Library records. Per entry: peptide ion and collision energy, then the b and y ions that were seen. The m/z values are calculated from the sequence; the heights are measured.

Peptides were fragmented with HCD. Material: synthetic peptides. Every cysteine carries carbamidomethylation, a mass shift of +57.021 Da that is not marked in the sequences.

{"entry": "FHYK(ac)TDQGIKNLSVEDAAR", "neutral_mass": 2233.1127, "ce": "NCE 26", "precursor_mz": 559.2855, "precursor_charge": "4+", "peaks": [[561.263,100,"y5"],[432.220,55,"y4"],[660.331,40,"y6"],[787.902,40,"b13++"],[744.386,33,"b12++"],[687.844,30,"b11++"],[1132.542,22,"b9"],[317.193,20,"y3"],[636.849,16,"y12++"],[246.156,10,"y2"],[285.135,10,"b2"],[837.436,10,"b14++"],[175.119,9,"y1"],[618.303,9,"b4"],[747.363,9,"y7"],[834.378,8,"b6"],[417.693,7,"b6++"],[330.669,6,"y6++"],[525.604,6,"b13+++"],[558.626,6,"b14+++"],[962.437,6,"b7"],[1019.458,5,"b8"],[448.198,4,"b3"],[481.722,4,"b7++"],[630.822,4,"b10++"],[719.351,4,"b5"],[700.878,3,"y13++"],[216.614,2,"y4++"],[281.135,2,"y5++"],[551.796,2,"y10++"],[608.338,2,"y11++"],[596.315,1,"y16+++"],[758.392,1,"y14++"]]}

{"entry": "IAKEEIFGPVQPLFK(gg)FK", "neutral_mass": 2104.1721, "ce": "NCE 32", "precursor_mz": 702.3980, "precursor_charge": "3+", "peaks": [[893.524,100,"y6"],[888.483,34,"b8"],[683.388,25,"y4"],[684.393,18,"b6"],[447.266,15,"y6++"],[536.319,13,"y3"],[831.461,11,"b7"],[796.472,10,"y5"],[1084.604,10,"b10"],[571.309,9,"b5"],[294.181,7,"y2"],[1021.583,7,"y7"],[185.128,4,"b2"],[493.271,4,"b9++"],[832.464,4,"y13++"],[1120.651,4,"y8"],[1212.662,4,"b11"],[147.113,3,"y1"],[442.266,3,"b4"],[609.356,3,"y9++"],[313.223,2,"b3"],[444.745,2,"b8++"],[1274.726,2,"y10"],[637.866,1,"y10++"],[985.535,1,"b9"],[1217.704,1,"y9"]]}

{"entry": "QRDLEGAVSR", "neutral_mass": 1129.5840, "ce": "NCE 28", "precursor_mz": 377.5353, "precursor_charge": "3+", "peaks": [[489.278,100,"y5"],[361.219,71,"y3"],[262.151,52,"y2"],[513.278,37,"b4"],[400.194,29,"b3"],[432.257,20,"y4"],[175.119,19,"y1"],[699.342,18,"b6"],[642.321,16,"b5"],[181.113,9,"y3++"],[618.321,8,"y6"],[770.379,8,"b7"],[200.601,6,"b3++"],[321.664,5,"b5++"],[350.175,4,"b6++"],[216.632,3,"y4++"],[257.143,2,"b4++"],[285.167,2,"b2"],[501.770,2,"y9++"]]}

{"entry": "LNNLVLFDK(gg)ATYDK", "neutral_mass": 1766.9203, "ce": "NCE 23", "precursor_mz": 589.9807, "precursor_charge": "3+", "peaks": [[770.904,100,"y12++"],[827.925,75,"y13++"],[607.806,60,"y9++"],[657.340,56,"y10++"],[228.134,46,"b2"],[551.264,45,"y8++"],[713.882,31,"y11++"],[597.288,26,"y5"],[342.177,24,"b3"],[526.251,20,"y4"],[554.330,20,"b5"],[954.453,20,"y7"],[1101.521,20,"y8"],[477.730,18,"y7++"],[1214.605,17,"y9"],[455.261,15,"b4"],[420.217,13,"y6++"],[839.426,13,"y6"],[667.414,12,"b6"],[425.203,11,"y3"],[147.113,8,"y1"],[262.140,7,"y2"],[1313.674,5,"y10"],[811.415,4,"b13++"],[586.327,3,"b9++"],[621.846,2,"b10++"]]}

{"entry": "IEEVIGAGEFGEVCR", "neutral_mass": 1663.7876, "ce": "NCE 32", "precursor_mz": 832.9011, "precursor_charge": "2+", "peaks": [[1081.473,100,"y10"],[1194.557,60,"y11"],[372.177,48,"b3"],[953.415,43,"y8"],[243.134,29,"b2"],[471.245,21,"b4"],[767.350,21,"y6"],[1024.452,19,"y9"],[175.119,10,"y1"],[620.282,8,"y5"],[1293.626,8,"y12"],[335.150,6,"y2"],[896.393,6,"y7"],[1422.668,6,"y13"],[434.218,4,"y3"],[1102.542,4,"b11"],[597.782,3,"y11++"]]}

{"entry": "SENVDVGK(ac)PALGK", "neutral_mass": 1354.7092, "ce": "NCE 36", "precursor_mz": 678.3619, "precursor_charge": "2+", "peaks": [[485.308,100,"y5"],[217.082,36,"b2"],[331.125,29,"b3"],[712.435,28,"y7"],[926.531,26,"y9"],[317.218,18,"y3"],[204.134,16,"y2"],[811.504,13,"y8"],[388.255,5,"y4"],[430.193,5,"b4"],[545.220,5,"b5"],[655.414,5,"y6"],[1025.599,4,"y10"],[147.113,2,"y1"],[1139.642,2,"y11"]]}

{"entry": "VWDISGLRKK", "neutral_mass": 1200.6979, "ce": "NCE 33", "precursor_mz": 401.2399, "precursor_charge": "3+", "peaks": [[688.446,100,"y6"],[601.414,25,"y5"],[801.531,24,"y7"],[916.557,22,"y8"],[458.782,15,"y8++"],[344.727,14,"y6++"],[401.269,10,"y7++"],[551.822,10,"y9++"],[147.113,8,"y1"],[275.208,4,"y2"],[286.155,4,"b2"],[544.393,3,"y4"],[301.211,2,"y5++"],[431.309,2,"y3"]]}

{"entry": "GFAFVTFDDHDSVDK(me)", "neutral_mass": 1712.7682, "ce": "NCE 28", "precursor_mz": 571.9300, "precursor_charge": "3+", "peaks": [[596.759,100,"y10++"],[205.097,71,"b2"],[646.294,71,"y11++"],[755.346,52,"y13++"],[719.828,51,"y12++"],[276.134,38,"b3"],[546.236,35,"y9++"],[1192.512,33,"y10"],[944.396,27,"y8"],[1091.464,25,"y9"],[714.342,14,"y6"],[462.256,12,"y4"],[829.369,12,"y7"],[472.701,11,"y8++"],[577.283,10,"y5"],[161.128,9,"y1"],[415.188,5,"y7++"],[423.203,5,"b4"],[1291.580,5,"y11"],[357.674,3,"y6++"],[522.271,2,"b5"]]}

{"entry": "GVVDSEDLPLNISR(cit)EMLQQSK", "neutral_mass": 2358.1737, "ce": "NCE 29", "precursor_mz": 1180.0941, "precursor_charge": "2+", "peaks": [[1544.810,100,"y13"],[815.378,54,"b8"],[1107.546,51,"y9"],[702.294,49,"b7"],[863.429,41,"y7"],[490.262,38,"y4"],[603.346,30,"y5"],[734.387,29,"y6"],[362.203,26,"y3"],[1334.673,25,"y11"],[234.145,23,"y2"],[157.097,17,"b2"],[371.193,17,"b4"],[772.909,14,"y13++"],[1220.630,14,"y10"],[1252.642,14,"b12"],[256.166,11,"b3"],[458.225,11,"b5"],[587.267,11,"b6"],[1020.514,10,"y8"],[1025.515,6,"b10"],[829.451,4,"y14++"],[912.431,4,"b9"],[1139.558,4,"b11"],[1657.894,4,"y14"],[1447.757,3,"y12"],[1772.921,3,"y15"]]}

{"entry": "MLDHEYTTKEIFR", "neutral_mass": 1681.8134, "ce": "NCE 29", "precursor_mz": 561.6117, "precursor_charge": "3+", "peaks": [[692.409,100,"y5"],[719.852,92,"y11++"],[793.457,74,"y6"],[776.394,73,"y12++"],[662.338,61,"y10++"],[789.324,40,"b6"],[397.232,32,"y6++"],[626.260,28,"b5"],[890.371,22,"b7"],[894.504,21,"y7"],[245.132,20,"b2"],[1057.568,17,"y8"],[346.708,15,"y5++"],[593.809,14,"y9++"],[435.271,13,"y3"],[322.187,12,"y2"],[1186.610,11,"y9"],[360.159,7,"b3"],[447.756,6,"y7++"],[497.218,6,"b4"],[445.689,5,"b7++"],[218.139,4,"y3++"],[313.634,4,"b5++"],[496.213,4,"b8++"],[175.119,3,"y1"]]}

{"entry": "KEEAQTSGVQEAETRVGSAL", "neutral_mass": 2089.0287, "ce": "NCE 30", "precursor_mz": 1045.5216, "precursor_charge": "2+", "peaks": [[1160.591,100,"y11"],[703.410,86,"y7"],[903.489,71,"y9"],[1403.713,71,"y14"],[1032.532,57,"y10"],[1316.680,57,"y13"],[387.187,43,"b3"],[458.225,43,"b4"],[586.283,43,"b5"],[687.331,43,"b6"],[832.452,43,"y8"],[930.453,43,"b9"],[979.974,43,"b19++"],[1504.760,43,"y15"],[774.363,29,"b7"],[822.895,29,"b15++"],[872.429,29,"b16++"],[258.145,14,"b2"],[602.362,14,"y6"],[944.456,14,"b18++"],[1058.511,14,"b10"],[1259.659,14,"y12"]]}

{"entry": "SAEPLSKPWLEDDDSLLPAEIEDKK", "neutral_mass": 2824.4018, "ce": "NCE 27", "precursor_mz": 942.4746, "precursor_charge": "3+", "peaks": [[929.494,100,"y8"],[465.251,23,"y8++"],[1042.578,16,"y9"],[159.076,15,"b2"],[1269.652,15,"y22++"],[835.881,14,"b15++"],[288.119,10,"b3"],[275.208,8,"y2"],[521.793,7,"y9++"],[892.423,7,"b16++"],[1057.020,7,"y18++"],[792.365,5,"b14++"],[585.288,4,"b6"],[632.361,4,"y5"],[948.965,4,"b17++"],[1155.662,4,"y10"],[498.256,3,"b5"],[519.277,3,"y4"],[621.851,3,"y11++"],[734.851,3,"b13++"],[761.404,3,"y6"],[832.441,3,"y7"],[1109.599,3,"b10"],[1164.584,3,"y20++"],[1238.642,3,"b11"],[1242.694,3,"y11"],[1896.923,3,"b17"],[385.172,2,"b4"],[390.235,2,"y3"],[713.383,2,"b7"],[736.878,2,"y13++"],[858.912,2,"y15++"],[996.515,2,"b9"],[1121.068,2,"y19++"],[1670.754,2,"b15"],[1783.839,2,"b16"],[147.113,1,"y1"],[555.303,1,"b10++"],[578.335,1,"y10++"],[679.364,1,"y12++"],[794.391,1,"y14++"],[1221.126,1,"y21++"],[1353.668,1,"b12"],[1357.721,1,"y12"],[1468.695,1,"b13"],[1472.748,1,"y13"],[1583.722,1,"b14"],[1587.775,1,"y14"]]}

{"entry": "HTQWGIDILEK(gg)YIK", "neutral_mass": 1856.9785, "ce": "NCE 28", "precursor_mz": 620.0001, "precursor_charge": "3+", "peaks": [[838.384,100,"b7"],[794.441,90,"y5"],[907.525,76,"y6"],[610.273,50,"b5"],[951.468,48,"b8"],[665.398,30,"y4"],[1135.636,26,"y8"],[454.266,24,"y6++"],[147.113,23,"y1"],[723.357,23,"b6"],[423.260,16,"y3"],[1020.609,15,"y7"],[553.252,13,"b4"],[419.696,12,"b7++"],[510.808,11,"y7++"],[260.197,10,"y2"],[305.640,10,"b5++"],[362.182,10,"b6++"],[1064.552,9,"b9"],[367.172,8,"b3"],[239.114,7,"b2"],[476.238,7,"b8++"],[568.322,7,"y8++"],[1193.595,6,"b10"],[532.780,4,"b9++"],[799.902,4,"b12++"],[856.444,3,"b13++"],[397.724,2,"y5++"],[597.301,2,"b10++"],[624.864,2,"y9++"],[718.370,2,"b11++"],[746.414,2,"y11++"],[860.967,2,"y13++"],[333.203,1,"y4++"],[1248.720,1,"y9"]]}

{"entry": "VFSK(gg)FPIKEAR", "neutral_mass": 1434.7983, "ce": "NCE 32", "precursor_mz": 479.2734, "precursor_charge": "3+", "peaks": [[713.430,100,"y6"],[595.338,64,"y9++"],[860.499,54,"y7"],[595.832,35,"b9++"],[668.872,34,"y10++"],[246.156,18,"y2"],[503.294,15,"y4"],[551.822,15,"y8++"],[430.753,12,"y7++"],[247.144,8,"b2"],[375.199,8,"y3"],[616.378,8,"y5"],[357.219,6,"y6++"],[175.119,4,"y1"],[1102.637,3,"y8"],[631.351,2,"b10++"],[1189.669,1,"y9"]]}